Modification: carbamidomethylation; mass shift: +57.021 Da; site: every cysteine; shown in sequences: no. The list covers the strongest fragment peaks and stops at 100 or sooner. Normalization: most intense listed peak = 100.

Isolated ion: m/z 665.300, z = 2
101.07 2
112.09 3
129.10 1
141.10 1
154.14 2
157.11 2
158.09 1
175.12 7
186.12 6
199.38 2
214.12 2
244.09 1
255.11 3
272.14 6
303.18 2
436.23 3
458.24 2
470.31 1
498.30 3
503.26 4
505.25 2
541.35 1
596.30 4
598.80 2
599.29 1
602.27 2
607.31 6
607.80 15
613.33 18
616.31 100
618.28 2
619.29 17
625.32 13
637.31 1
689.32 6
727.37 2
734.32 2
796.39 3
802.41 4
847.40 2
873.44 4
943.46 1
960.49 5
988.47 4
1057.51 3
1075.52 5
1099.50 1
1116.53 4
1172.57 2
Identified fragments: 112.09 is R-NH3 immonium, 157.11 is y1-H2O, 158.09 is y1-NH3, 175.12 is y1, 255.11 is b2-NH3, 272.14 is b2, 436.23 is y3, 470.31 is a4, 498.30 is b4, 505.25 is y4-H3PO4, 596.30 is b5-NH3, 613.33 is b5, 616.31 is prec-H3PO4 2+, 619.29 is y5-H3PO4, 727.37 is b6, 734.32 is y6-H3PO4, 796.39 is b7-H3PO4, 847.40 is y7-H3PO4, 943.46 is b8-H3PO4, 960.49 is y8-H3PO4, 1057.51 is b9-H3PO4, 1075.52 is y9-H3PO4
Peptide call: RDLIDNS[Phospho]FNR [very strong]
Mods: phosphorylation on S7; Chemical formula: C52H85N18O21P; Explained intensity: 67%; Protein match: pre-rRNA 2'-O-ribose RNA methyltransferase FTSJ3 (FTSJ3, Q8IY81); Location: 682-691; Observed mass: 1328.585 Da

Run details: This one is from Homo sapiens. Conditions of this sample: strain: U2OS; material: cells; genotype: stable HA-RelA expression; treatment: vehicle (DMSO); dose: 0.1% DMSO; time: 120 min; medium: DMEM with 10% FBS; extract: anti-HA RelA immunoprecipitation, TiO2 phosphopeptide enrichment. Digestion was done with trypsin. Acquisition: HCD on Q Exactive HF.